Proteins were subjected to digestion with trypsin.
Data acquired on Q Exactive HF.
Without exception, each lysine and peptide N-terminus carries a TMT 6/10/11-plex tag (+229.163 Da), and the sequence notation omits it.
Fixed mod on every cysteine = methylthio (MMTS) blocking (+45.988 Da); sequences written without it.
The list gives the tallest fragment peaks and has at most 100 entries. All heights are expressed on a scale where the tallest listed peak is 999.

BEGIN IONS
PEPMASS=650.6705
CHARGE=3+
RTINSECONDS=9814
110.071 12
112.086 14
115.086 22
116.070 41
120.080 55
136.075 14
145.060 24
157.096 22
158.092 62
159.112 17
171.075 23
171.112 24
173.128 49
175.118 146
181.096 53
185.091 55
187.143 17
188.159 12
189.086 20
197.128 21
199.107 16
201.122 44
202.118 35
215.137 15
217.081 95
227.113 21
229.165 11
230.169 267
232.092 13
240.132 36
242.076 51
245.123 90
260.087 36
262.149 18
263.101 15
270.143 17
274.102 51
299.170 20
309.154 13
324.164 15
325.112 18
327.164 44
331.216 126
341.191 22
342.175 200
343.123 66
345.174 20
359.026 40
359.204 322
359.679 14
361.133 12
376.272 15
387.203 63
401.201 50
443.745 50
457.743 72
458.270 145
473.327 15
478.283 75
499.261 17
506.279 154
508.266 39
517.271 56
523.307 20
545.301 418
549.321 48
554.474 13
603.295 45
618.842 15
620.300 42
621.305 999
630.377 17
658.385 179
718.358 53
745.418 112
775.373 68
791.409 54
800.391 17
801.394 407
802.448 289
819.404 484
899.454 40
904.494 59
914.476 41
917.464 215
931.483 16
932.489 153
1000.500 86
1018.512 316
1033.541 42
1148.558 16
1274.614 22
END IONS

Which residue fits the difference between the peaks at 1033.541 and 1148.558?
The step is 115.017; aspartate (D) has residue mass 115.027 and matches it.

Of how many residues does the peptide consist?
The peptide is 16 residues long.

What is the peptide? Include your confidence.
1. EFDPTITDGSLSVPSR - 0.99

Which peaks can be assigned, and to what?
621.31 → b3
819.40 → b5
545.30 → y5
801.39 → b5-H2O
359.20 → y3
1018.51 → y10
230.17 → whole tag
917.46 → y9
342.18 → y3-NH3
658.39 → y6
506.28 → b2
932.49 → b6
175.12 → y1
458.27 → y4
331.22 → a1
745.42 → y7
217.08 → internal TD
245.12 → y2-NH3
1000.50 → y10-H2O
478.28 → a2
158.09 → y1-NH3
904.49 → a6
120.08 → immonium F
185.09 → internal PS
791.41 → a5
718.36 → b4
181.10 → internal PT-H2O
274.10 → internal TDG
242.08 → internal DGS-H2O
173.13 → internal SL-CO
603.30 → b3-H2O
201.12 → internal SL
1033.54 → b7
914.48 → b6-H2O
899.45 → y9-H2O
260.09 → internal DGS
145.06 → internal GS
171.11 → internal PT-CO
1274.61 → b10-H2O
157.10 → internal PS-CO
341.19 → y3-H2O
197.13 → internal VP
189.09 → internal TD-CO
345.17 → internal GSLS
262.15 → y2
187.14 → internal TI-CO
199.11 → internal PT
1148.56 → b8
263.10 → internal FD
215.14 → internal TI
112.09 → immonium R-NH3
361.13 → internal TDGS

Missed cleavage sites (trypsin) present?
It has none.